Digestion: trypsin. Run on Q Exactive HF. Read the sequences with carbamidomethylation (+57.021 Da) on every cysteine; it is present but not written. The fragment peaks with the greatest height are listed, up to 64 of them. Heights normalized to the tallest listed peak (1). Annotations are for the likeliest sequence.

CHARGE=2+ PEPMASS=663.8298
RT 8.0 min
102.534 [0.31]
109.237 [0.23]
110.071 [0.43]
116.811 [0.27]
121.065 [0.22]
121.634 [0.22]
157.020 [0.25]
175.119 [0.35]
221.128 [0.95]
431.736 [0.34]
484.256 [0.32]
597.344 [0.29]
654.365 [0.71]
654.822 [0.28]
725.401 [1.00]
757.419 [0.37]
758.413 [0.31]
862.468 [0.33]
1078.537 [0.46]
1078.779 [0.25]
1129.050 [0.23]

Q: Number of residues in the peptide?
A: 12 residues in total.

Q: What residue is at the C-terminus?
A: Arginine, symbol R.

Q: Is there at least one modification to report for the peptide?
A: No, none.

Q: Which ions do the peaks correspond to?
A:
* 110.071 = imm(H)
* 175.119 = y1
* 221.128 = a2
* 431.736 = y8^2+
* 484.256 = y4
* 597.344 = y5
* 654.365 = y6
* 654.822 = precursor-H2O^2+
* 725.401 = y7
* 862.468 = y8
* 1078.537 = y10

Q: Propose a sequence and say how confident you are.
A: TFESHAGIAHTR 99%

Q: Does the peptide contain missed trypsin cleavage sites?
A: Zero missed sites.